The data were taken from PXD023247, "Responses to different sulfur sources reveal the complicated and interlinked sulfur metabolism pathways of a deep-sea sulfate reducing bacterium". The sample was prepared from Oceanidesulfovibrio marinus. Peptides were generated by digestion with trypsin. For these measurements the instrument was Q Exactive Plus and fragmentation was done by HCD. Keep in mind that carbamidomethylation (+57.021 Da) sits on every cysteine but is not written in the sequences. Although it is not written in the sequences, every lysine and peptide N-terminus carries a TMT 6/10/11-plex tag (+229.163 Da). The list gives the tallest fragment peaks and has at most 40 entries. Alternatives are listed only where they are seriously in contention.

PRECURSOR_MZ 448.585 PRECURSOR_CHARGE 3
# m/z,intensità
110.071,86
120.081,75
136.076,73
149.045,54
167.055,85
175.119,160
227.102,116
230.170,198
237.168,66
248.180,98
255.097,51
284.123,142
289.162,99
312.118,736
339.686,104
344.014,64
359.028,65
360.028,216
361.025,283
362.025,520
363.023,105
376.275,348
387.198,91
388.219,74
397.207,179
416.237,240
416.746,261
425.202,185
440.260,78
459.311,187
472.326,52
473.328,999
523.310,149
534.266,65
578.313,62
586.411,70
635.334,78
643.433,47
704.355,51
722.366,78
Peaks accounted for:
* 376.275 = y1 +K
* 523.310 = y2 +M[Oxidation]
* 578.313 = b3 +YGQ
* 635.334 = b4 +G
* 722.366 = b5 +S
* 459.311 = y2-64
* 704.355 = b5-18
* 136.076 = imm(Y)
* 230.170 = cleaved tag
Possible identities:
- YGQGSVM[Oxidation]K (90%)
Molecular formula: C53[13C]8H100N12[15N]2O17S; Share of listed intensity explained: 18%; Source protein: Protein RecA (recA, A0ABX6NL52); Protein's organism: Oceanidesulfovibrio marinus; Residues whose order the peaks leave open: Y1-Q3